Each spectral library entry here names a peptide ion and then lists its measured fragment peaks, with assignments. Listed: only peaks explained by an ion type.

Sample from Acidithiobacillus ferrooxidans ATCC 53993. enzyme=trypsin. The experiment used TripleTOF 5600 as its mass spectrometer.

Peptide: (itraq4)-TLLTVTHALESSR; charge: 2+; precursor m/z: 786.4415
1309.708, 24 <y12-NH3>
1100.561, 45 <y10>
999.527, 100 <y9>
900.440, 37 <y8>
799.387, 36 <y7>
782.378, 28 <y7-NH3>
662.337, 38 <y6>
591.300, 21 <y5>
555.365, 90 <b4-H2O>
472.321, 35 <b3>
359.240, 93 <b2>
349.177, 32 <y3>
246.158, 55 <b1>
218.165, 34 <a1>
175.117, 17 <y1>
How sure: secure

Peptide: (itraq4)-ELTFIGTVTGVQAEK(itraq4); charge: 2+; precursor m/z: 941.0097
1494.807, 25 <y13>
1246.704, 43 <y11>
1133.616, 100 <y10>
1088.619, 8 <b9-H2O>
1076.598, 16 <y9>
987.561, 14 <b8-H2O>
975.555, 28 <y8>
876.477, 39 <y7>
858.473, 6 <y7-H2O>
805.464, 13 <b6>
775.445, 28 <y6>
748.435, 30 <b5>
730.426, 7 <b5-H2O>
720.432, 10 <a5>
718.409, 11 <y5>
635.352, 57 <b4>
619.350, 30 <y4>
617.342, 36 <b4-H2O>
602.318, 21 <y4-NH3>
491.290, 26 <y3>
488.277, 49 <b3>
470.266, 61 <b3-H2O>
402.253, 7 <y2-H2O>
387.232, 31 <b2>
291.217, 24 <y1>
274.152, 42 <b1>
How sure: probable

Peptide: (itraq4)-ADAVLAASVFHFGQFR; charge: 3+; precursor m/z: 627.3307
1379.710, 5 <y12>
1361.730, 2 <y12-H2O>
1266.622, 7 <y11>
1195.602, 9 <y10>
1089.598, 1 <b10>
1037.527, 7 <y8>
938.462, 28 <y7>
921.424, 5 <y7-NH3>
843.464, 6 <b8>
825.450, 13 <b8-H2O>
815.471, 2 <a8>
791.392, 32 <y6>
774.353, 8 <y6-NH3>
756.428, 11 <b7>
728.444, 2 <a7>
685.395, 35 <b6>
654.333, 46 <y5>
637.311, 7 <y5-NH3>
614.356, 59 <b5>
589.292, 4 <y10-H2O++>
586.363, 5 <a5>
507.263, 24 <y4>
501.276, 100 <b4>
473.283, 19 <a4>
450.245, 3 <y3>
402.208, 76 <b3>
374.214, 10 <a3>
333.155, 8 <internal FGQ>
331.173, 35 <b2>
322.193, 3 <y2>
305.161, 8 <y2-NH3>
216.146, 6 <b1>
175.119, 7 <y1>
120.083, 17 <imm. F>
110.072, 28 <imm. H>
How sure: secure